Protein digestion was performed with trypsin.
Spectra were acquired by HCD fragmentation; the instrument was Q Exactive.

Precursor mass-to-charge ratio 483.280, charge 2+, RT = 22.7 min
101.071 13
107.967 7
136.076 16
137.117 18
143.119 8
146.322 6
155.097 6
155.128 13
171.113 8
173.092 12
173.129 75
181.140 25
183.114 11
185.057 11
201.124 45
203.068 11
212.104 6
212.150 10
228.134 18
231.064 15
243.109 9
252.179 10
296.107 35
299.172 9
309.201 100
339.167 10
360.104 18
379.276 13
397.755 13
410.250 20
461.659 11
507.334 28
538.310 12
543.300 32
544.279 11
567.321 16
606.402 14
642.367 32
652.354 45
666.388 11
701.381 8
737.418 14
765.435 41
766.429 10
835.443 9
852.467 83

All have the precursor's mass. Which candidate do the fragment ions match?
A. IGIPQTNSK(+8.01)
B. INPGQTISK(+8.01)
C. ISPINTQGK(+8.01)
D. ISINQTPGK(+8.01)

D, namely ISINQTPGK(+8.01). Counting the matched b and y ions gives 3 for A, 3 for B, 5 for C and 9 for D.

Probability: 0.99
Peak labels: y3 309.201 | y8 852.467 | a2 173.129 | y6 652.354 | b2 201.124 | y7 765.435 | y4 410.250 | y1-H2O 137.117 | IN internal 228.134 | y1 155.128 | immonium Q 101.071 | y5 538.310 | b2-H2O 183.114 | y2 212.150 | y8-NH3 835.443 | NQ internal 243.109